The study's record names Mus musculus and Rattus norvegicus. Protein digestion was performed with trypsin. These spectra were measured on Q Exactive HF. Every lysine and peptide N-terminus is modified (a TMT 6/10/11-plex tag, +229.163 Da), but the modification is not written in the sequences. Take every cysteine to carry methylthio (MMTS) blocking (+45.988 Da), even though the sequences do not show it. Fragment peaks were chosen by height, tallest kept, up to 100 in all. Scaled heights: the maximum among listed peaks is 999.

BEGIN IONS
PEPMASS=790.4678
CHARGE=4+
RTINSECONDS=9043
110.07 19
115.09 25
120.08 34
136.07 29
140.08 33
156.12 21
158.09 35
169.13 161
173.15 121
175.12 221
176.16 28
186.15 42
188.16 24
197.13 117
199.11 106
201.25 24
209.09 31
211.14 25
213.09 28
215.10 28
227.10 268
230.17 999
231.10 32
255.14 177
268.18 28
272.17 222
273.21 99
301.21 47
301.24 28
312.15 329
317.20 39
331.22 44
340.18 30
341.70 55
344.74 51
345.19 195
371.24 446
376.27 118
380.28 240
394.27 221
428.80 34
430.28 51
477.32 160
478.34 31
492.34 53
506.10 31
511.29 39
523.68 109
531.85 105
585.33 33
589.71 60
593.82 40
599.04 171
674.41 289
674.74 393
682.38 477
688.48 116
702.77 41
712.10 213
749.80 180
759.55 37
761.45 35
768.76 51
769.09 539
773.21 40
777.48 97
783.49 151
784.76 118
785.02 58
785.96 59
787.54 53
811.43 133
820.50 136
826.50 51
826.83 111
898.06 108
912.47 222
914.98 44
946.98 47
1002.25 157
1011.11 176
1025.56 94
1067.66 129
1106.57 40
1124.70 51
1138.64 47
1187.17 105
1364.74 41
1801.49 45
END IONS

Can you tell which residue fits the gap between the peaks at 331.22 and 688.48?
For a gap of 357.26, the match is lysine (K) with a TMT 6/10/11-plex tag, with residue mass 357.26.

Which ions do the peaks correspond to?
230.17 = tag ion, 682.38 = y6, 371.24 = y3, 674.74 = b12^3+ iso1, 312.15 = internal PVD, 674.41 = b12^3+, 227.10 = internal EP, 272.17 = y2, 912.47 = y8, 394.27 = b3^2+, 175.12 = y1, 712.10 = b13^3+, 749.80 = b14^3+, 255.14 = y2-NH3, 1011.11 = b12^2+, 599.04 = b10^3+, 169.13 = internal VP-CO, 783.49 = b15^3+, 811.43 = y7, 1067.66 = b13^2+, 197.13 = internal VP, 688.48 = b2, 826.83 = b16^3+ iso1, 523.68 = b8^3+, 898.06 = b10^2+, 199.11 = internal EP-CO, 1025.56 = y9, 785.96 = parent-H2O^4+, 785.02 = b8^2+, 341.70 = y6^2+, 787.54 = b3, 492.34 = b5^2+, 826.50 = b16^3+, 344.74 = b2^2+, 1138.64 = y10, 331.22 = b1, 1364.74 = y12, 759.55 = a3, 158.09 = y1-NH3, 585.33 = y5, 231.10 = internal TE, 209.09 = internal EP-H2O, 340.18 = internal PEI, 213.09 = internal TE-H2O, 215.10 = internal VD

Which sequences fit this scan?
1. TKVPVVKEPEPEIITEPVDVPR (very strong, 99%)